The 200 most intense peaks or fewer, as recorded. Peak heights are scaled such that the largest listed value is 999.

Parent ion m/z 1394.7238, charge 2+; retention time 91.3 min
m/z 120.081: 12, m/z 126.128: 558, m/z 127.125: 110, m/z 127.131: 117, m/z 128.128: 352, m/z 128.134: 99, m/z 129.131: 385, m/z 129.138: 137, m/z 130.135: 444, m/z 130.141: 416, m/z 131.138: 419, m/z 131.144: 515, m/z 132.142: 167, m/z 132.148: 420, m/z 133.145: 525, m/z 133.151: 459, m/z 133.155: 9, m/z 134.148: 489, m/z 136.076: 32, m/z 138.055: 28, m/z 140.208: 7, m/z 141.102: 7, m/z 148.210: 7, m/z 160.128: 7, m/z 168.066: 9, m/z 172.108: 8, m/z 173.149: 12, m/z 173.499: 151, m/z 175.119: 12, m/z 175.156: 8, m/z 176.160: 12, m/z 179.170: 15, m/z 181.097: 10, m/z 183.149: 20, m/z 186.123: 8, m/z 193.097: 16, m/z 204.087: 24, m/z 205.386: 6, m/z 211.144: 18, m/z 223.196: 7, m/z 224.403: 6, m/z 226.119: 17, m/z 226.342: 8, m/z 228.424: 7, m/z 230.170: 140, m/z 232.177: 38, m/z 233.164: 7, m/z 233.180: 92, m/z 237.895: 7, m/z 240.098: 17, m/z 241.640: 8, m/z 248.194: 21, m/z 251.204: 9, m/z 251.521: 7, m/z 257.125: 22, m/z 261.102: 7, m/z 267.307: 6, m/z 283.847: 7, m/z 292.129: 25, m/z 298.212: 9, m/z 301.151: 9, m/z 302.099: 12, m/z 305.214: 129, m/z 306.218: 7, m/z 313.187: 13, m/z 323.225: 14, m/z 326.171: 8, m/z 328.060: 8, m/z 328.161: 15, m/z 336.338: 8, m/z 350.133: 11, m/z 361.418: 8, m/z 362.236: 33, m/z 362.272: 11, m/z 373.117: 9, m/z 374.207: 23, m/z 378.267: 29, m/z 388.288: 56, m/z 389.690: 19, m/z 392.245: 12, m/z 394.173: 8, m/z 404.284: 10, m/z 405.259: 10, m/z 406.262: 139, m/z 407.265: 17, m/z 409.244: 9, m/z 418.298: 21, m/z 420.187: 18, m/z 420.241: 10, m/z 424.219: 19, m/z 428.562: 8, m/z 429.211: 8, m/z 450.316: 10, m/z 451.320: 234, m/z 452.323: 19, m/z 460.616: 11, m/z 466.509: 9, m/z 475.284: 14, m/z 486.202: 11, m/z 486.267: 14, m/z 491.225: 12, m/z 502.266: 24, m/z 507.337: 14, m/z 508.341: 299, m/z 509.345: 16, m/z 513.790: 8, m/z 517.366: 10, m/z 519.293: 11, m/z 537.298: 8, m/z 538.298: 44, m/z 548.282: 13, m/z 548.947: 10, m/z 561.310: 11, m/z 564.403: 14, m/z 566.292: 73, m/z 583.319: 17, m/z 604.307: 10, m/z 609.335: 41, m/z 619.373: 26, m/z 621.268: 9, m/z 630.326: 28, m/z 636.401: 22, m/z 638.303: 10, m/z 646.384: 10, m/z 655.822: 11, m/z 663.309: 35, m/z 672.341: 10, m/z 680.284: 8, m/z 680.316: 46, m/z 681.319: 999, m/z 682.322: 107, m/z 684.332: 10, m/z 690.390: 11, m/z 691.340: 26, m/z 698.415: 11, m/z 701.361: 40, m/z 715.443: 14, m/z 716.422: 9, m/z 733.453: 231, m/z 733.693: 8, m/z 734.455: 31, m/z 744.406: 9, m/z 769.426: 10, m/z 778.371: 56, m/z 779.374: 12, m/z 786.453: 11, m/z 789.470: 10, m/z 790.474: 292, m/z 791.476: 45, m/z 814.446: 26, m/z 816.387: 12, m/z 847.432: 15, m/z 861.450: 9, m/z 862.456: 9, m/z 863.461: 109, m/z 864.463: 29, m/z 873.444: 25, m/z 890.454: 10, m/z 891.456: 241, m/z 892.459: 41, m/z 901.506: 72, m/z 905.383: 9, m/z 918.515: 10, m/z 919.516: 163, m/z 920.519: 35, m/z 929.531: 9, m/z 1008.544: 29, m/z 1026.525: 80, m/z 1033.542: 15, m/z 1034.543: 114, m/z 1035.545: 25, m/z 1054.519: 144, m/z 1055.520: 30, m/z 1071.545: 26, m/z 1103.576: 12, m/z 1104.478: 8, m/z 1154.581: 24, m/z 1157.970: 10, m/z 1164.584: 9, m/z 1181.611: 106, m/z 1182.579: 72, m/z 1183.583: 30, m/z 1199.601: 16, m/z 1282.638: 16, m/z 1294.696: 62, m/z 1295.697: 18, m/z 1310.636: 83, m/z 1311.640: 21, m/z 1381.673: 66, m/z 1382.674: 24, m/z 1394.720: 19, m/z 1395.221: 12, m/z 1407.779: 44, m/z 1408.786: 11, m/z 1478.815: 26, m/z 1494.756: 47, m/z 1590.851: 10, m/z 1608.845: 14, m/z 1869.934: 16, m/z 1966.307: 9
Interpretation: (tmtpro)-TC(cam)DPLYQQALLFDEGPQGK(tmtpro) - very high, 99%
Mods: a TMTpro tag on the N-terminus, carbamidomethylation on C2 and a TMTpro tag on K19
Formula: C112[13C]14H196N26[15N]4O38S
Calculated monoisotopic mass: 2787.4399 Da
Intensity explained: 86%
Measured neutral mass: 2787.433 Da
Residues the ladder does not order: none
Matched peaks: y1+ at 451.320 | y2+ at 508.341 | y3+ at 636.401 | y4+ at 733.453 | y5+ at 790.474 | y6+ at 919.516 | y7+ at 1034.543 | y8+ at 1181.611 | y9+ at 1294.696 | y10+ at 1407.779 | y11+ at 1478.815 | b1+ at 406.262 | b2+ at 566.292 | b3+ at 681.319 | b4+ at 778.371 | b5+ at 891.456 | b6+ at 1054.519 | b7+ at 1182.579 | b8+ at 1310.636 | b9+ at 1381.673 | b10+ at 1494.756 | b13+ at 1869.934 | y3-NH3+ at 619.373 | y4-H2O+ at 715.443 | y4-NH3+ at 716.422 | y6-H2O+ at 901.506 | y17-NH3++ at 1103.576 | b2-H2O+ at 548.282 | b3-H2O+ at 663.309 | b5-H2O+ at 873.444 | a1+ at 378.267 | a2+ at 538.298 | a5+ at 863.461 | a6+ at 1026.525 | a7+ at 1154.581 | a8+ at 1282.638 | p++ at 1394.720 | int PL-CO at 183.149 | int PL at 211.144 | int PQ at 226.119 | int QQ at 257.125 | int YQ at 292.129 | int ALL at 298.212 | int DEG at 302.099 | int QAL at 313.187 | int DPL at 326.171 | int QQA at 328.161 | int C(cam)DP at 373.117 | int PLY at 374.207 | int YQQ at 420.187 | int C(cam)DPL at 486.202 | int YQQA at 491.225 | int PLYQ at 502.266 | int PLYQQ at 630.326 | int PLYQQA at 701.361 | Imm-F at 120.081 | Imm-Y at 136.076 | whole tag at 305.214 | reporter ion at 126.128 | reporter ion at 127.125 | reporter ion at 127.131 | reporter ion at 128.128 | reporter ion at 128.134 | reporter ion at 129.131 | reporter ion at 129.138 | reporter ion at 130.135 | reporter ion at 130.141 | reporter ion at 131.138 | reporter ion at 131.144 | reporter ion at 132.142 | reporter ion at 132.148 | reporter ion at 133.145 | reporter ion at 133.151 | reporter ion at 133.155 | reporter ion at 134.148 | whole tag isotope at 306.218 | b1+ isotope at 407.265 | y1+ isotope at 452.323 | y2+ isotope at 509.345 | b3+ isotope at 682.322 | y4+ isotope at 734.455 | b4+ isotope at 779.374 | y5+ isotope at 791.476 | a5+ isotope at 864.463 | b5+ isotope at 892.459 | y6+ isotope at 920.519 | y7+ isotope at 1035.545 | b6+ isotope at 1055.520 | b7+ isotope at 1183.583 | y9+ isotope at 1295.697 | b8+ isotope at 1311.640 | b9+ isotope at 1382.674 | p++ isotope at 1395.221 | y10+ isotope at 1408.786

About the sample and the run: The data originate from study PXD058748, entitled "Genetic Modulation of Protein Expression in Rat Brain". The sample derives from Rattus norvegicus. Recorded for this sample: material: whole brain. The digesting enzyme was trypsin. MS2 spectra: HCD, acquired on Orbitrap Fusion.